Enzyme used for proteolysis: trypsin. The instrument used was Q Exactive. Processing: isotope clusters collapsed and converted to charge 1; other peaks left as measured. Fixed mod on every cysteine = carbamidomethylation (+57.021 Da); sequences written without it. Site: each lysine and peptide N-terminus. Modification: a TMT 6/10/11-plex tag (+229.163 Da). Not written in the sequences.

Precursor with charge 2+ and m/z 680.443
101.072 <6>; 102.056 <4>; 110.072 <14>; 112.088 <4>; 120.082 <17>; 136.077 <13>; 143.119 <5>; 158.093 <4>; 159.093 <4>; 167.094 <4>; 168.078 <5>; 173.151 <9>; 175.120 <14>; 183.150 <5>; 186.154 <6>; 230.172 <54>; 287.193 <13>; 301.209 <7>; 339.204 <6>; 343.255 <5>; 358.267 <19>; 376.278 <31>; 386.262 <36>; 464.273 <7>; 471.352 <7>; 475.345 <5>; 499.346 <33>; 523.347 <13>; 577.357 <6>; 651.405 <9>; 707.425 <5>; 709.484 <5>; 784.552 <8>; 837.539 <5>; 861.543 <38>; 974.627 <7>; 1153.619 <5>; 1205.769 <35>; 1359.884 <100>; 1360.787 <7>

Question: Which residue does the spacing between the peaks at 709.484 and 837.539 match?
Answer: A residue mass of 128.059, that of glutamine (Q), matches the observed gap of 128.055.

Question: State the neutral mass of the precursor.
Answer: Applying (m/z − 1.00728) × 2 yields 1358.871 Da.

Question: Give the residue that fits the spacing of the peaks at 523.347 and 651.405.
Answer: Observed difference: 128.058. Matching residue: glutamine (Q). Residue mass: 128.059.

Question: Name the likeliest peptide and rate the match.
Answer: GVLPLQFK, firm

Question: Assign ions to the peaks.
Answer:
imm Q: 101.072
imm F: 120.082
cleaved tag: 230.172
b1: 287.193
internal PLQ: 339.204
a2: 358.267
y1: 376.278
b2: 386.262
a3: 471.352
b3: 499.346
y2: 523.347
y3: 651.405
b5: 709.484
b6: 837.539
y5: 861.543
y6: 974.627
p: 1359.884

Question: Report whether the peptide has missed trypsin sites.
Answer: None present.

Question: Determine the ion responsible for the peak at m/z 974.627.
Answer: The peak at m/z 974.627 belongs to y6, i.e. the last 6 residues (LPLQFK), charge 1+.